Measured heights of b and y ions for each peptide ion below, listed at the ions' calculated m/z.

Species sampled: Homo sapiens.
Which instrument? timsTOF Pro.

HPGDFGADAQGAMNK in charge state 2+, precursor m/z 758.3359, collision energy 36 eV
235.1190 420 b2
261.1557 786 y2
392.1962 432 y3
407.1674 908 b4
463.2333 548 y4
520.2548 548 y5
554.2358 847 b5
648.3134 999 y6
682.2944 585 b7
719.3505 597 y7
797.3213 384 b8
834.3774 286 y8
868.3584 195 b9
905.4146 420 y9
962.4360 360 y10
996.4170 524 b10
1053.4385 268 b11
1109.5044 201 y11
1124.4756 134 b12
1224.5314 268 y12
1255.5160 505 b13
1281.5529 408 y13
1369.5590 658 b14
1378.6056 347 y14

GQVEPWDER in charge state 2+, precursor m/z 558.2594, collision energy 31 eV
304.1616 650 y2
419.1885 634 y3
605.2678 999 y4
702.3206 865 y5
831.3632 671 y6
930.4316 451 y7

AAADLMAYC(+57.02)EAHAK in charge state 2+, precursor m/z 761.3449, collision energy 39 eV
329.1456 402 b4
426.2459 242 y4
442.2296 346 b5
555.2885 214 y5
573.2701 251 b6
644.3073 276 b7
715.3192 399 y6
878.3825 399 y7
949.4196 999 y8
1080.4601 377 y9
1096.4438 160 b10
1193.5442 195 y10
1308.5712 220 y11
1379.6083 110 y12

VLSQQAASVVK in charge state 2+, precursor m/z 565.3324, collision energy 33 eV
246.1812 408 y2
428.2504 243 b4
432.2816 336 y4
503.3188 294 y5
556.3090 369 b5
574.3559 408 y6
698.3832 378 b7
702.4145 483 y7
830.4730 378 y8
917.5051 999 y9
1030.5891 285 y10

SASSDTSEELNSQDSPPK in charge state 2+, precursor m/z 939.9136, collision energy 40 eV
341.2183 588 y3
428.2504 581 y4
448.1674 404 b5
543.2773 370 y5
549.2151 999 b6
636.2471 301 b7
671.3359 691 y6
758.3679 691 y7
765.2897 705 b8
872.4108 732 y8
894.3323 664 b9
985.4949 664 y9
1007.4164 637 b10
1114.5375 198 y10
1121.4594 773 b11
1208.4913 280 b12
1243.5801 150 y11
1330.6121 637 y12
1431.6598 253 y13
1451.5769 780 b14
1546.6868 465 y14

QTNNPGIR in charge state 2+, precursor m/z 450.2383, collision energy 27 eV
230.1135 555 b2
344.1565 148 b3
345.2245 999 y3
442.2773 837 y4
556.3202 287 y5
670.3631 865 y6
771.4108 339 y7